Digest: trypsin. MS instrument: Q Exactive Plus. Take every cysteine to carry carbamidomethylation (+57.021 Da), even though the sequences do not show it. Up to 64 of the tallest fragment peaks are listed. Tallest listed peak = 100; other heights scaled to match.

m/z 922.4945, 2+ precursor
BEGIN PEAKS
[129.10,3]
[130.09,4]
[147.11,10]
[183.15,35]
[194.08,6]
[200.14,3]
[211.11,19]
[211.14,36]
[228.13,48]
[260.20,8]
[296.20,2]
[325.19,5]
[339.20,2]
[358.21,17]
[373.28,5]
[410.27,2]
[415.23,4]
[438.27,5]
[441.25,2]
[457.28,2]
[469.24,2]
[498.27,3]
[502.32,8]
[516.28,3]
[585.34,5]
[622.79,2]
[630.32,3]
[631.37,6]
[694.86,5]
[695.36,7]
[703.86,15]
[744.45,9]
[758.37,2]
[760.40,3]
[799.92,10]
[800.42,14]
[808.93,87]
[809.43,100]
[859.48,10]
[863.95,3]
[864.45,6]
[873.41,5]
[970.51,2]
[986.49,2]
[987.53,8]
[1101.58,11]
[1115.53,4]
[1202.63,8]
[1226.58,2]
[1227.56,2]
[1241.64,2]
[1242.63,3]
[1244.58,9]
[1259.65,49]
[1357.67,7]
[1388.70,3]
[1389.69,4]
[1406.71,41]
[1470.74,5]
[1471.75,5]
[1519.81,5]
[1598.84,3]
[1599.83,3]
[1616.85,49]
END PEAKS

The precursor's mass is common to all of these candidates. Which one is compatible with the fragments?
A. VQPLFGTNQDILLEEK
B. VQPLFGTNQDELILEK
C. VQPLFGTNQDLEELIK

C, namely VQPLFGTNQDLEELIK.

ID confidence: near certain, 99%
Fragment annotation:
mz,ion
147.11,y1 +K
260.20,y2 +I
373.28,y3 +L
502.32,y4 +E
631.37,y5 +E
744.45,y6 +L
859.48,y7 +D
987.53,y8 +Q
1101.58,y9 +N
1202.63,y10 +T
1259.65,y11 +G
630.32,y11^2
1406.71,y12 +F
703.86,y12^2
1519.81,y13 +L
760.40,y13^2
1616.85,y14 +P
808.93,y14^2
228.13,b2 +VQ
325.19,b3 +P
438.27,b4 +L
585.34,b5 +F
129.10,y1-H2O
130.09,y1-NH3
970.51,y8-NH3
1241.64,y11-H2O
1242.63,y11-NH3
1388.70,y12-H2O
1389.69,y12-NH3
694.86,y12-H2O^2
1598.84,y14-H2O
1599.83,y14-NH3
799.92,y14-H2O^2
800.42,y14-NH3^2
863.95,y15-H2O^2
864.45,y15-NH3^2
211.11,b2-NH3
200.14,a2
410.27,a4
183.15,internal PL-CO
211.14,internal PL
339.20,internal QPL
358.21,internal PLF
415.23,internal PLFG
516.28,internal PLFGT
695.36,y12-H2O^2 iso1
809.43,y14^2 iso1